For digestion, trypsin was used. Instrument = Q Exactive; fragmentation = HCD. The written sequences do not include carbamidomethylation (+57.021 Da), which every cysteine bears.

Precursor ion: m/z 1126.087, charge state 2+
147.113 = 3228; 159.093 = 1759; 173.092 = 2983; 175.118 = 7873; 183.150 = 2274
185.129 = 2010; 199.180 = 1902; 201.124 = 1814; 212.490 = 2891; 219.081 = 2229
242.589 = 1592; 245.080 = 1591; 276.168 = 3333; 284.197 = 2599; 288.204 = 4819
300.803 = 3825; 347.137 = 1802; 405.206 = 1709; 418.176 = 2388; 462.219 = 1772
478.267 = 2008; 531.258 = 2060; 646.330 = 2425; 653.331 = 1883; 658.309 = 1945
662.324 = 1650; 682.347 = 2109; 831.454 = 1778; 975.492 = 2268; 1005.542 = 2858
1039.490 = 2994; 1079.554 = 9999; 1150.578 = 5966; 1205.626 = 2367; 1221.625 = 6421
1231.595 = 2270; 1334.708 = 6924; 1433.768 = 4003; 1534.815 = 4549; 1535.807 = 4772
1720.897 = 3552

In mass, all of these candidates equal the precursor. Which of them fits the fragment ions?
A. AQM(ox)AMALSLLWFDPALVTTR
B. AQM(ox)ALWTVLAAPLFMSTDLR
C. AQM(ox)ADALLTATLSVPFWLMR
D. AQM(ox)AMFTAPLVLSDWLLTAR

B fits best.

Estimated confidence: firm, 99%
Fragment matches:
* 1079.554 = y9
* 175.118 = y1
* 1334.708 = y12
* 1221.625 = y11
* 1150.578 = y10
* 288.204 = y2
* 1535.807 = y14 M+1
* 1534.815 = y14
* 1433.768 = y13
* 1720.897 = y15
* 284.197 = int(VLA)
* 418.176 = b4
* 219.081 = int(M(ox)A)
* 531.258 = b5
* 185.129 = int(AL)
* 201.124 = int(TV)
* 347.137 = b3
* 159.093 = imm. W